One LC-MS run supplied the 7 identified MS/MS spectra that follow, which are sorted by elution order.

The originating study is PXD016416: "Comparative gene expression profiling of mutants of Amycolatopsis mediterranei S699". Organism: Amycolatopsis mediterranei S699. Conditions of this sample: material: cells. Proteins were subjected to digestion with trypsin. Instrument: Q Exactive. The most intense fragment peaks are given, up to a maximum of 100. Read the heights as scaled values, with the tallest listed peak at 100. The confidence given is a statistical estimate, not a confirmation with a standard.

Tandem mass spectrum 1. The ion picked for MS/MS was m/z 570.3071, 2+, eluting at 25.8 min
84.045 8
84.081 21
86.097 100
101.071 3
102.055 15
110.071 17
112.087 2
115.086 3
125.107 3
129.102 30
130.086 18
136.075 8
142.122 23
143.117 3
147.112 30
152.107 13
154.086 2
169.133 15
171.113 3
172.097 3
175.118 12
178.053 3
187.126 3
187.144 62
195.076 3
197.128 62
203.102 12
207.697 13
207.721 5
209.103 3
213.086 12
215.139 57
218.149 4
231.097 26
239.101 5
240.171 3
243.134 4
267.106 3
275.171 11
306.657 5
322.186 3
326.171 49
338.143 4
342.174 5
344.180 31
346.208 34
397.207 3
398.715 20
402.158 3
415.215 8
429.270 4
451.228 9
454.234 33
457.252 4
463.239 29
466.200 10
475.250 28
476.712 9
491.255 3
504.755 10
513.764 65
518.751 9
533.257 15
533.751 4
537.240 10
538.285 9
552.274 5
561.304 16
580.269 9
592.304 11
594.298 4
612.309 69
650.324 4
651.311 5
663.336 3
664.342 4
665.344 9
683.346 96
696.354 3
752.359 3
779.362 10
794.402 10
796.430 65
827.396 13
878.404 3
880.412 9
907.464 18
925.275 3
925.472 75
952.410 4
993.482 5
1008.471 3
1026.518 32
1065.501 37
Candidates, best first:
  LTELAHEAGAK, probability 99%
Annotation: 86.097 (L/I immonium) | 683.346 (y(7)) | 925.472 (y(9)) | 612.309 (y(6)) | 796.430 (y(8)) | 513.764 (y(10)^2) | 187.144 (a(2)) | 197.128 (b(2)-H2O) | 215.139 (b(2)) | 326.171 (b(3)-H2O) | 346.208 (y(4)) | 454.234 (y(9)-H2O^2) | 1026.518 (y(10)) | 344.180 (b(3)) | 147.112 (y(1)) | 129.102 (y(1)-H2O) | 463.239 (y(9)^2) | 475.250 (y(5)) | 231.097 (TE internal) | 84.081 (K-NH3 immonium) | 398.715 (y(8)^2) | 907.464 (y(9)-H2O) | 130.086 (y(1)-NH3) | 110.071 (H immonium) | 561.304 (precursor-H2O^2) | 102.055 (E immonium) | 203.102 (TE-CO internal) | 213.086 (TE-H2O internal) | 275.171 (y(3)) | 504.755 (y(10)-H2O^2) | 794.402 (b(7)) | 451.228 (ELAH internal) | 84.045 (E-H2O immonium) | 415.215 (TELA internal) | 306.657 (y(6)^2) | 342.174 (y(7)^2) | 338.143 (AHE internal) | 243.134 (EL internal) | 594.298 (y(6)-H2O) | 218.149 (y(2)) | 267.106 (HE internal) | 322.186 (LAH internal) | 209.103 (AH internal)

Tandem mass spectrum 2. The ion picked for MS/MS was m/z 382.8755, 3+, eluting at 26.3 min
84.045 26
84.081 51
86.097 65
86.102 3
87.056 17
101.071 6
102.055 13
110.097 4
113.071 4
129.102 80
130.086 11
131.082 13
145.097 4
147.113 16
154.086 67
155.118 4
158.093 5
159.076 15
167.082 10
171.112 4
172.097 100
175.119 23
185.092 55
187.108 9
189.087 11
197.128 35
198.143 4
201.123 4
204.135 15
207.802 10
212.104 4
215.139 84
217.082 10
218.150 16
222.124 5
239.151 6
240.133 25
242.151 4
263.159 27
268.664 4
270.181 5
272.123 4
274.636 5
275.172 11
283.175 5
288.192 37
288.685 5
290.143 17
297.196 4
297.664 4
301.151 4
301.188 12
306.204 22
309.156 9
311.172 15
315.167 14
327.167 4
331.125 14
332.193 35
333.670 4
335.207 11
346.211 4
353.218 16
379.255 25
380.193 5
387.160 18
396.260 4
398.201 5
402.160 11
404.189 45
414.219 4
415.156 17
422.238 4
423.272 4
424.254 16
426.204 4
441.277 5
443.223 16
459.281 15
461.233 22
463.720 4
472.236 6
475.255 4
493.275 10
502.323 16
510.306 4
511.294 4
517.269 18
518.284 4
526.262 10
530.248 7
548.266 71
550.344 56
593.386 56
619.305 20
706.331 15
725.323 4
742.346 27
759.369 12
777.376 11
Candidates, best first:
  QKIASASENAK, probability 99%
Annotation: 129.102 (y(1)-H2O) | 548.266 (y(5)) | 86.097 (L/I immonium) | 84.081 (K-NH3 immonium) | 332.193 (y(3)) | 84.045 (E-H2O immonium) | 240.133 (b(2)-NH3) | 461.233 (y(4)) | 619.305 (y(6)) | 87.056 (N immonium) | 218.150 (y(2)) | 147.113 (y(1)) | 443.223 (y(4)-H2O) | 424.254 (b(4)-NH3) | 353.218 (b(3)-NH3) | 706.331 (y(7)) | 331.125 (SEN internal) | 315.167 (y(3)-NH3) | 102.055 (E immonium) | 759.369 (y(8)-H2O) | 777.376 (y(8)) | 130.086 (y(1)-NH3) | 402.160 (ASEN internal) | 530.248 (y(5)-H2O) | 101.071 (a(1)) | 239.151 (b(2)-H2O) | 274.636 (y(5)^2) | 441.277 (b(4)) | 510.306 (b(5)-H2O) | 423.272 (b(4)-H2O) | 511.294 (b(5)-NH3) | 201.123 (y(2)-NH3) | 301.151 (y(6)-H2O^2)

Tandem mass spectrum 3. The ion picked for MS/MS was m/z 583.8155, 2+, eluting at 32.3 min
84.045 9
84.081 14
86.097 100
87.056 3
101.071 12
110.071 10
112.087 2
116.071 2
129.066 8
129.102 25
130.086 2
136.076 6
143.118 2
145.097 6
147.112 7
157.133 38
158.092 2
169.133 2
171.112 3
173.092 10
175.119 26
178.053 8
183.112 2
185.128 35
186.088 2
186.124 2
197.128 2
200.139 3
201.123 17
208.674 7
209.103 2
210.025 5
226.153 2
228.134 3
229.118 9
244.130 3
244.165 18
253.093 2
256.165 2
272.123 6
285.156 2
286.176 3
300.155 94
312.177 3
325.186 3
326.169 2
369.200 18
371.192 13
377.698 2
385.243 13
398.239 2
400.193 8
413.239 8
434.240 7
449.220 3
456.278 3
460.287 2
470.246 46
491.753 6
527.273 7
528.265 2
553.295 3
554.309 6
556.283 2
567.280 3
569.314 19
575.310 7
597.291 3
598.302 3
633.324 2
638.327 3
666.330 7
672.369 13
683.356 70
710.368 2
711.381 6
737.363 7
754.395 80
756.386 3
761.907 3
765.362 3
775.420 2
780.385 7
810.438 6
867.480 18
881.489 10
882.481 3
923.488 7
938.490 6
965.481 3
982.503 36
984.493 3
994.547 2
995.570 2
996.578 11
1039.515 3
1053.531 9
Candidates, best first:
  LADLANVTGHR, probability 99%
Annotation: 86.097 (L/I immonium) | 300.155 (b(3)) | 754.395 (y(7)) | 683.356 (y(6)) | 470.246 (y(4)) | 157.133 (a(2)) | 982.503 (y(9)) | 185.128 (b(2)) | 175.119 (y(1)) | 569.314 (y(5)) | 369.200 (y(3)) | 867.480 (y(8)) | 201.123 (VT internal) | 385.243 (a(4)) | 371.192 (ADLA internal) | 110.071 (H immonium) | 229.118 (DL internal) | 1053.531 (y(10)) | 413.239 (b(4)) | 737.363 (y(7)-NH3) | 575.310 (precursor-NH3^2) | 434.240 (y(8)^2) | 666.330 (y(6)-NH3) | 527.273 (y(10)^2) | 491.753 (y(9)^2) | 965.481 (y(9)-NH3) | 87.056 (N immonium) | 312.177 (y(2)) | 183.112 (VT-H2O internal) | 186.088 (AN internal) | 377.698 (y(7)^2) | 398.239 (LANV internal) | 158.092 (y(1)-NH3) | 285.156 (y(5)^2) | 112.087 (R-NH3 immonium)

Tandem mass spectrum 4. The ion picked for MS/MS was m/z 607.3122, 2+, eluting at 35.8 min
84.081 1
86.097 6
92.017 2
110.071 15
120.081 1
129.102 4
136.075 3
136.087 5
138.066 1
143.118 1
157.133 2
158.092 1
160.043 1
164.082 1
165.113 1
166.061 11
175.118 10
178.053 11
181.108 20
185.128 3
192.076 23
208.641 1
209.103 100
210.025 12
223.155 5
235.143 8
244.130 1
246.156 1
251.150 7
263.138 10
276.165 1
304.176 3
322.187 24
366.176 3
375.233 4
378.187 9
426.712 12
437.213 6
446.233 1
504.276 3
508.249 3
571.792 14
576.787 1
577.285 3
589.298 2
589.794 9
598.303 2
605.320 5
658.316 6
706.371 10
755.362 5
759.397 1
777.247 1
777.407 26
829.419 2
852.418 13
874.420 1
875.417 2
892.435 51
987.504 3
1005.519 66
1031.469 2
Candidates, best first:
  VYVPPPDAEAR, probability 90%
Annotation: 852.418 (y(8)) | 426.712 (y(8)^2) | 175.118 (y(1)) | 263.138 (b(2)) | 378.187 (y(7)^2) | 235.143 (a(2)) | 658.316 (y(6)) | 755.362 (y(7)) | 136.075 (Y immonium) | 598.303 (precursor-H2O^2) | 246.156 (y(2)) | 446.233 (y(4)) | 158.092 (y(1)-NH3)

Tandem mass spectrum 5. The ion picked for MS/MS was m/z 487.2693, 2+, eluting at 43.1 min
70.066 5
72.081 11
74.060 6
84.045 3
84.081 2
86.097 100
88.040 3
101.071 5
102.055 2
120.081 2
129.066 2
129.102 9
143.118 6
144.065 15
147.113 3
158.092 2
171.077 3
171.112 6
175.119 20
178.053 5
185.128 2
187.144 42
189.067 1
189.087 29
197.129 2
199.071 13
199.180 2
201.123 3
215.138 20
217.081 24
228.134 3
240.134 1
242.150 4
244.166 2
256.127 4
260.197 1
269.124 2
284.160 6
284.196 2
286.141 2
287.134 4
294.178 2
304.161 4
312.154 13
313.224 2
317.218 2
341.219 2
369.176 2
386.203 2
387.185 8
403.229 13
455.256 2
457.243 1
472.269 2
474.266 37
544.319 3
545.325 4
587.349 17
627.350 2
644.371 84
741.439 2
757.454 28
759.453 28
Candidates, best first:
  DTLGLAVER, probability 99%
Annotation: 86.097 (L/I immonium) | 644.371 (y(6)) | 187.144 (TL-CO internal) | 474.266 (y(4)) | 189.087 (a(2)) | 757.454 (y(7)) | 217.081 (b(2)) | 175.119 (y(1)) | 215.138 (TL internal) | 587.349 (y(5)) | 312.154 (b(3)-H2O) | 199.071 (b(2)-H2O) | 403.229 (y(3)) | 72.081 (V immonium) | 387.185 (b(4)) | 171.112 (LG internal) | 143.118 (LG-CO internal) | 74.060 (T immonium) | 304.161 (y(2)) | 242.150 (GLA internal) | 287.134 (y(2)-NH3) | 88.040 (a(1)) | 84.045 (E-H2O immonium) | 158.092 (y(1)-NH3) | 197.129 (TL-H2O internal) | 369.176 (b(4)-H2O) | 284.196 (LGL internal) | 341.219 (GLAV internal) | 627.350 (y(6)-NH3) | 386.203 (y(3)-NH3) | 102.055 (E immonium) | 185.128 (LA internal) | 294.178 (y(5)^2) | 457.243 (y(4)-NH3)

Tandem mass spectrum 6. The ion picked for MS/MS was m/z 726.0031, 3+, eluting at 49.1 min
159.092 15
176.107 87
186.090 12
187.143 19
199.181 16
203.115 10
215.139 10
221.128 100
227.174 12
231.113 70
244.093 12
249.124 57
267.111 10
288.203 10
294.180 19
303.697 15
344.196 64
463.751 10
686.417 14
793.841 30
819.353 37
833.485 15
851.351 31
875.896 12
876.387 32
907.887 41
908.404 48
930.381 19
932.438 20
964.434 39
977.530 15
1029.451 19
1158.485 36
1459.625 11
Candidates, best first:
  FTLLDGAYHEVDSSEM[Oxidation]AFK, probability 90%
Annotation: 221.128 (a(2)) | 231.113 (b(2)-H2O) | 344.196 (b(3)-H2O) | 249.124 (b(2)) | 907.887 (y(16)^2) | 964.434 (y(17)^2) | 819.353 (y(15)-CH4SO^2) | 1158.485 (y(10)) | 851.351 (y(15)^2) | 793.841 (y(14)^2) | 932.438 (y(17)-CH4SO^2) | 294.180 (y(2)) | 187.143 (TL-CO internal) | 1029.451 (y(9)) | 930.381 (y(8)) | 199.181 (LL-CO internal) | 244.093 (DGA internal) | 875.896 (y(16)-CH4SO^2) | 227.174 (LL internal) | 215.139 (TL internal)

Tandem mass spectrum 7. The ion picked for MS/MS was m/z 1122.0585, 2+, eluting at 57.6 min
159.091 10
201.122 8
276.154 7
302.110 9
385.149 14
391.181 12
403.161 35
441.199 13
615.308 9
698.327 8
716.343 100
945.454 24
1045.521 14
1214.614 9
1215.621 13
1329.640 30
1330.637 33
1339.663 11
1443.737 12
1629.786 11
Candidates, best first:
  WDTVLDAIDGLVTQPEVDEK, probability 90%
Annotation: 716.343 (y(6)) | 403.161 (b(3)) | 1330.637 (y(12) isotope) | 1329.640 (y(12)) | 945.454 (y(8)) | 385.149 (b(3)-H2O) | 441.199 (PEVD internal) | 1215.621 (y(11) isotope) | 391.181 (y(3)) | 159.091 (W immonium) | 302.110 (b(2)) | 615.308 (b(5)) | 1214.614 (y(11)) | 698.327 (y(6)-H2O) | 201.122 (TV internal) | 276.154 (y(2))